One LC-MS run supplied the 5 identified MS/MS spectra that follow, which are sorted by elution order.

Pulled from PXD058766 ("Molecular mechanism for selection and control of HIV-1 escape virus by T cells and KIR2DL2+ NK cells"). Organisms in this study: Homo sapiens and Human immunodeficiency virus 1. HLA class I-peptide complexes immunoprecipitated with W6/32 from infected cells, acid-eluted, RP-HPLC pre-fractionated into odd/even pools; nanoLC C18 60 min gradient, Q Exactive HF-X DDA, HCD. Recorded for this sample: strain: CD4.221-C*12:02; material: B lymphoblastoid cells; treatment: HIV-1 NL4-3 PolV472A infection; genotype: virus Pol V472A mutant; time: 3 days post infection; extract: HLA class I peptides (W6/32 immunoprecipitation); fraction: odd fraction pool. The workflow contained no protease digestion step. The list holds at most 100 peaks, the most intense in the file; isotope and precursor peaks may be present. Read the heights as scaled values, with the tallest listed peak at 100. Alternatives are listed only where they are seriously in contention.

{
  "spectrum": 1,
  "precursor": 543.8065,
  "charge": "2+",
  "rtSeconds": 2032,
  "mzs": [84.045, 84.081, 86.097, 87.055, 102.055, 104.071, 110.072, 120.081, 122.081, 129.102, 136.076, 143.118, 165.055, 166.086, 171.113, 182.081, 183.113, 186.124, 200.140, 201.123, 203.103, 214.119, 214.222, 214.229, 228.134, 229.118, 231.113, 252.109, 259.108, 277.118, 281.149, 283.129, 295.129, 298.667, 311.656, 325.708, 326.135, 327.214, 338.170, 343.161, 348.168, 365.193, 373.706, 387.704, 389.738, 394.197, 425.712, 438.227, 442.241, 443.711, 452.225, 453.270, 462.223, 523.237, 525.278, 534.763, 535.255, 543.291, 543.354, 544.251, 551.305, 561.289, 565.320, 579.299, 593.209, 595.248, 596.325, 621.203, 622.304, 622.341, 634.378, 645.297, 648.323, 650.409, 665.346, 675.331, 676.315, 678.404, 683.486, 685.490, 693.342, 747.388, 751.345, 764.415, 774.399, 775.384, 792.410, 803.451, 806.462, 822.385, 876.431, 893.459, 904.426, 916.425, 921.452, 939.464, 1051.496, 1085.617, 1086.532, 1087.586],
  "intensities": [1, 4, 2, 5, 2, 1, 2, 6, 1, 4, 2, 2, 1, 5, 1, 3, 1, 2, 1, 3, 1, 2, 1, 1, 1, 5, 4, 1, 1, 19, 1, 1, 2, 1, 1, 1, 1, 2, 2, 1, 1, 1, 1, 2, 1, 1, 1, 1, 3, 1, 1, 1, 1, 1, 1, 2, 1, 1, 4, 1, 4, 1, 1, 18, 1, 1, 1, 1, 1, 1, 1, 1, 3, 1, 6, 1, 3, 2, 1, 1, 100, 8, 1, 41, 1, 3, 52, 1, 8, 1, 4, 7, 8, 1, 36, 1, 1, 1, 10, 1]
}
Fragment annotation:
| m/z | ion |
|---|---|
| 182.081 | y1 |
| 281.149 | y2 |
| 171.113 | b2 |
| 327.214 | b3 |
| 565.320 | b5 |
| 678.404 | b6 |
| 806.462 | b7 |
| 453.270 | b8^2 |
| 143.118 | a2 |
| 650.409 | a6 |
| 84.045 | imm(Q-NH3) |
| 86.097 | imm(L/I) |
| 110.072 | imm(H) |
| 136.076 | imm(Y) |
Proposed peptide: AVRHTIQVY
Certainty: probable
PTMs: none
Molecular formula: C49H79N15O13

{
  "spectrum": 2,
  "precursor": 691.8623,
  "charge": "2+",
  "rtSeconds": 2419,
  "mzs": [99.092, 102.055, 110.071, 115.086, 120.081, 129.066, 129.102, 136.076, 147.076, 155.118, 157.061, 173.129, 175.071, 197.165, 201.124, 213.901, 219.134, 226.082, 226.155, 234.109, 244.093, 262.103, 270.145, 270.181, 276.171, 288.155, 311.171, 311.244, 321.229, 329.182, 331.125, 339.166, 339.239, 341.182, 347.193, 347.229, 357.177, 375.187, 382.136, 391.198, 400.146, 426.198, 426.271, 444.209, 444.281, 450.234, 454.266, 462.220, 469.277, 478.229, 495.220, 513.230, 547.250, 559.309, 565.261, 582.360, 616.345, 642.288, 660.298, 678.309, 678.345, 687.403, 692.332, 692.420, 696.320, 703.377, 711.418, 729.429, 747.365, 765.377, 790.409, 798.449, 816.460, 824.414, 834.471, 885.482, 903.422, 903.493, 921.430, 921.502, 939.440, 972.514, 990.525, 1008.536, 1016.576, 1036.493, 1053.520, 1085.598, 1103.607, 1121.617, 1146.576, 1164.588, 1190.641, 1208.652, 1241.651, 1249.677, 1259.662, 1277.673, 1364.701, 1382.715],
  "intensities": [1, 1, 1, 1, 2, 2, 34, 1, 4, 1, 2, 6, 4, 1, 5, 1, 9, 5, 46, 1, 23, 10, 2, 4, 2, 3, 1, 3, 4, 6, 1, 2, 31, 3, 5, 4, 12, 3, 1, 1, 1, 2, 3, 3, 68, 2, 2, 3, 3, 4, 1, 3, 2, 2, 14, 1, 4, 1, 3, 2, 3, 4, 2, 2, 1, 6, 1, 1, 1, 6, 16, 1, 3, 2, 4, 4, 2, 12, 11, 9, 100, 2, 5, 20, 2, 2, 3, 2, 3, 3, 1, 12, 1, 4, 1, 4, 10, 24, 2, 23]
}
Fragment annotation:
| m/z | ion |
|---|---|
| 219.134 | y2 |
| 347.229 | y3 |
| 444.281 | y4 |
| 559.309 | y5 |
| 687.403 | y6 |
| 834.471 | y7 |
| 921.502 | y8 |
| 1008.536 | y9 |
| 1121.617 | y10 |
| 1208.652 | y11 |
| 175.071 | b2 |
| 262.103 | b3 |
| 375.187 | b4 |
| 462.220 | b5 |
| 696.320 | b7 |
| 824.414 | b8 |
| 939.440 | b9 |
| 1036.493 | b10 |
| 1164.588 | b11 |
| 1277.673 | b12 |
| 201.124 | y2-H2O |
| 426.271 | y4-H2O |
| 816.460 | y7-H2O |
| 903.493 | y8-H2O |
| 990.525 | y9-H2O |
| 1103.607 | y10-H2O |
| 1190.641 | y11-H2O |
| 157.061 | b2-H2O |
| 244.093 | b3-H2O |
| 357.177 | b4-H2O |
| 444.209 | b5-H2O |
| 678.309 | b7-H2O |
| 921.430 | b9-H2O |
| 1146.576 | b11-H2O |
| 1259.662 | b12-H2O |
| 147.076 | a2 |
| 234.109 | a3 |
| 347.193 | a4 |
| 1249.677 | a12 |
| 1382.715 | precursor |
| 226.155 | int(PK) |
| 270.145 | int(SSI-H2O) |
| 276.171 | int(FK) |
| 288.155 | int(SSI) |
| 339.239 | int(PKI) |
| 341.182 | int(KDP) |
| 391.198 | int(FKD) |
| 450.234 | int(SSFK) |
| 454.266 | int(DPKI) |
| 469.277 | int(KDPK) |
| 478.229 | int(SFKD) |
| 120.081 | imm(F) |
Proposed peptide: SSSISSFKDPKIS
Certainty: secure
PTMs: none
Molecular formula: C60H99N15O22

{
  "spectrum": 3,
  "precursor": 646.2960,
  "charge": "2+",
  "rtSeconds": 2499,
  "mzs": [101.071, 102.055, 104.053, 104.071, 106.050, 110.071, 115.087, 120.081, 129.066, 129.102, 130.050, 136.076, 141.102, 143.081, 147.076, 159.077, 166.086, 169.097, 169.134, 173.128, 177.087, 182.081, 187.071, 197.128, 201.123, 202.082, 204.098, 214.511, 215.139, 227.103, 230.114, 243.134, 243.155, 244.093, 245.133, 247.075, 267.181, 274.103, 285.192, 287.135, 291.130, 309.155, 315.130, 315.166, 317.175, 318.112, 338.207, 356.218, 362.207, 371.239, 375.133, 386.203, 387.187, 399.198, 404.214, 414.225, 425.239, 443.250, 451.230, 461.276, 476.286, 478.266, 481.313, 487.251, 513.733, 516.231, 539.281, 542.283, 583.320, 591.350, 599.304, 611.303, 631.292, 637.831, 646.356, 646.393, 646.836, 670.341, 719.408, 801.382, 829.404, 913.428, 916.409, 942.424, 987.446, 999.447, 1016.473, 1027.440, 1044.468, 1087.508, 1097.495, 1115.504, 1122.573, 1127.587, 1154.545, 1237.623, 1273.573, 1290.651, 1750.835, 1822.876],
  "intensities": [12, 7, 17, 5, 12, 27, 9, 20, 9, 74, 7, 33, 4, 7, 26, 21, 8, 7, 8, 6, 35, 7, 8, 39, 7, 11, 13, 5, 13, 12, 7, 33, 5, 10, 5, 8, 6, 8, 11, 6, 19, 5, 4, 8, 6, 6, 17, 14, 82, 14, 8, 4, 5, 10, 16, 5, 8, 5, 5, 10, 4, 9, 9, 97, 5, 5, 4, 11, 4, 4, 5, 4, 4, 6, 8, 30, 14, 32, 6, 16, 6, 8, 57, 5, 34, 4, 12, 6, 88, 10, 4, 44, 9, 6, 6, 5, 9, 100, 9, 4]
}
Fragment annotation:
| m/z | ion |
|---|---|
| 106.050 | y1 |
| 177.087 | y2 |
| 414.225 | b3 |
| 542.283 | b4 |
| 599.304 | b5 |
| 670.341 | b6 |
| 801.382 | b7 |
| 916.409 | b8 |
| 987.446 | b9 |
| 1044.468 | b10 |
| 1115.504 | b11 |
| 159.077 | y2-H2O |
| 230.114 | y3-H2O |
| 287.135 | y4-H2O |
| 1027.440 | b10-NH3 |
| 513.733 | b10-H2O^2 |
| 1097.495 | b11-H2O |
| 1016.473 | a10 |
| 1087.508 | a11 |
| 244.093 | int(DAG) |
| 315.130 | int(DAGA) |
| 318.112 | int(AMD) |
| 375.133 | int(GAMD) |
| 101.071 | imm(Q) |
| 104.053 | imm(M) |
Proposed peptide: RAWQGAMDAGAAS
Certainty: secure
PTMs: none
Molecular formula: C53H82N18O18S

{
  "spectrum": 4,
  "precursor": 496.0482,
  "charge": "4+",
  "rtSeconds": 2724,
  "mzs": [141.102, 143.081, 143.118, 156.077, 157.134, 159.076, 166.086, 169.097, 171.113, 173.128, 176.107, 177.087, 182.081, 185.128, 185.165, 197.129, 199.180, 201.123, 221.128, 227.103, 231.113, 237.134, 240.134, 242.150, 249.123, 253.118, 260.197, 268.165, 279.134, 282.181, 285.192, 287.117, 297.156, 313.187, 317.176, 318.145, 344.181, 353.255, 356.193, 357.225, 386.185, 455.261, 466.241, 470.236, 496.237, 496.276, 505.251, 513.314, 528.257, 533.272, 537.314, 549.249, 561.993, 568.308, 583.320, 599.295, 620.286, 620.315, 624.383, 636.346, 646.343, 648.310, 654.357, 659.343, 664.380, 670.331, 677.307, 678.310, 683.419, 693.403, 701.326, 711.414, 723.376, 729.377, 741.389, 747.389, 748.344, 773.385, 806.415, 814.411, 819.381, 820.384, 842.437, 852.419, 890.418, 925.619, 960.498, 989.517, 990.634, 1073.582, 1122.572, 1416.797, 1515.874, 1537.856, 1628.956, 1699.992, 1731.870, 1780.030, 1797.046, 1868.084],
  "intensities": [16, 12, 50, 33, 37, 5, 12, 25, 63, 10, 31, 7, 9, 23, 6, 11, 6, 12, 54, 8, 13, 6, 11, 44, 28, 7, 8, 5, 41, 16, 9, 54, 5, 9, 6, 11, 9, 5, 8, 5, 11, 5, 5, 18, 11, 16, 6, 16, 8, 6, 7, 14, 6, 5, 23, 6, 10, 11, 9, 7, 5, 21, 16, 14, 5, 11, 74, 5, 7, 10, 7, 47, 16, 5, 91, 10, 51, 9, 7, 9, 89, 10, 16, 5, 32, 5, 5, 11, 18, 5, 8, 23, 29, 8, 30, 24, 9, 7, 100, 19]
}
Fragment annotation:
| m/z | ion |
|---|---|
| 260.197 | y2 |
| 646.343 | y5 |
| 747.389 | y6 |
| 960.498 | y8 |
| 1073.582 | y9 |
| 1416.797 | y12 |
| 1515.874 | y13 |
| 1628.956 | y14 |
| 1699.992 | y15 |
| 1797.046 | y16 |
| 1868.084 | y17 |
| 185.128 | b2 |
| 282.181 | b3 |
| 729.377 | y6-H2O |
| 1780.030 | y16-NH3 |
| 157.134 | a2 |
Proposed peptide: IAPALVSKKLNVTEQEKI
Certainty: secure
PTMs: none
Molecular formula: C89H157N23O27

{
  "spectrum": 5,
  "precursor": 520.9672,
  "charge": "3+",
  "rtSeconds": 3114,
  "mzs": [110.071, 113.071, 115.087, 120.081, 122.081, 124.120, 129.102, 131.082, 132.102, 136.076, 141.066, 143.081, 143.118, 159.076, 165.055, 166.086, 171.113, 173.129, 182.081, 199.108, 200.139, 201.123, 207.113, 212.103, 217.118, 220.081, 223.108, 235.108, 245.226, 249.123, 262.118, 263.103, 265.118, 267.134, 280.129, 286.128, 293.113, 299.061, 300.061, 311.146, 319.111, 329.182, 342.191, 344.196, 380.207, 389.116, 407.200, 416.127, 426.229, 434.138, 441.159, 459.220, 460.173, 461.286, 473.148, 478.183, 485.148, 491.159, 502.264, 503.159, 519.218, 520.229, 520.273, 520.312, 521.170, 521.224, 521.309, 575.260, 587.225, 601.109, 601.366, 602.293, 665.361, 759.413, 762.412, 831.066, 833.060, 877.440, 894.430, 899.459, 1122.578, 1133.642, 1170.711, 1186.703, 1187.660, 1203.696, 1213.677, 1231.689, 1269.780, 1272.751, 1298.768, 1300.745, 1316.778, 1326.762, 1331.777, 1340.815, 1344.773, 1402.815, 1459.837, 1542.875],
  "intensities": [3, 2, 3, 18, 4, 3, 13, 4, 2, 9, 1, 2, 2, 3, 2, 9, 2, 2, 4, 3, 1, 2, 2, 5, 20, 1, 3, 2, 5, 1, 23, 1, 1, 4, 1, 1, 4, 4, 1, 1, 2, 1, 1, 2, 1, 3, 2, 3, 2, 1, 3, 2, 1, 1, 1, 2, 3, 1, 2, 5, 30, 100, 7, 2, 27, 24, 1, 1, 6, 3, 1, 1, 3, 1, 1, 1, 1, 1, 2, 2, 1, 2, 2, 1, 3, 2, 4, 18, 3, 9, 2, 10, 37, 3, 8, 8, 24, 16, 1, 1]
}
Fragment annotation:
| m/z | ion |
|---|---|
| 217.118 | y2 |
| 1133.642 | y10 |
| 1331.777 | y12 |
| 1402.815 | y13 |
| 159.076 | b2 |
| 329.182 | b4 |
| 1231.689 | b12 |
| 1344.773 | b13 |
| 199.108 | y2-H2O |
| 141.066 | b2-H2O |
| 212.103 | b3-H2O |
| 1213.677 | b12-H2O |
| 1326.762 | b13-H2O |
| 131.082 | a2 |
| 1203.696 | a12 |
| 1316.778 | a13 |
| 120.081 | imm(F) |
Proposed peptide: GTAVVGRSFRVTIPT
Certainty: secure
PTMs: none
Molecular formula: C69H117N21O20